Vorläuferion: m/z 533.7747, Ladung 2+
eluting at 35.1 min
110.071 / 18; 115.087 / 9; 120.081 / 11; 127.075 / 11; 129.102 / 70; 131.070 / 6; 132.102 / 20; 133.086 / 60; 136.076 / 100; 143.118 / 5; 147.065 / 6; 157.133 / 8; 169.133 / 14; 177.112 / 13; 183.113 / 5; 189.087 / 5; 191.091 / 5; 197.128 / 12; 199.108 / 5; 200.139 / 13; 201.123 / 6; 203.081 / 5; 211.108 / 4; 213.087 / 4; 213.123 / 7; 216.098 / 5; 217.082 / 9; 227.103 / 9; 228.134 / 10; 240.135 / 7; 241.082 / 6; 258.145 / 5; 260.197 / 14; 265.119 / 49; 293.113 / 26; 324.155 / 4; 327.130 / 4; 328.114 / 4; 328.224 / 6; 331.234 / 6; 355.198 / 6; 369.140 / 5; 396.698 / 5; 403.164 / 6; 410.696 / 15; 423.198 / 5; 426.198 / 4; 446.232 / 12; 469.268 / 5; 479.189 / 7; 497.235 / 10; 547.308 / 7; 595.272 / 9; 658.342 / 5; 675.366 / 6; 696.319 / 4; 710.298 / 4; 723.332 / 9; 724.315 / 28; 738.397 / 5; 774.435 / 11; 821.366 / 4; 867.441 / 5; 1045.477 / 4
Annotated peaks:
- y1, 132.10
- y2, 260.20
- y3, 331.23
- y5, 547.31
- y6, 675.37
- y7, 774.44
- b2, 293.11
- y6-NH3, 658.34
- a2, 265.12
- imm. Y, 136.08
Match: YEVQSEAKL (near certain, 99%)
Chemical formula: C47H75N11O17 | Intensity explained: 32% | Bond coverage: 6 of 8 | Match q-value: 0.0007 | Observed mass: 1065.535 Da

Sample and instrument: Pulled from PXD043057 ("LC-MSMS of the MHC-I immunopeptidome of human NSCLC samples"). Sample origin: Homo sapiens. Conditions of this sample: material: lung tumor tissue; clinical group: non-small cell lung carcinoma; extract: MHC class I immunoprecipitation (W6/32), eluted peptides. These are peptides measured without any protease digest. The spectra were recorded on orbitrap.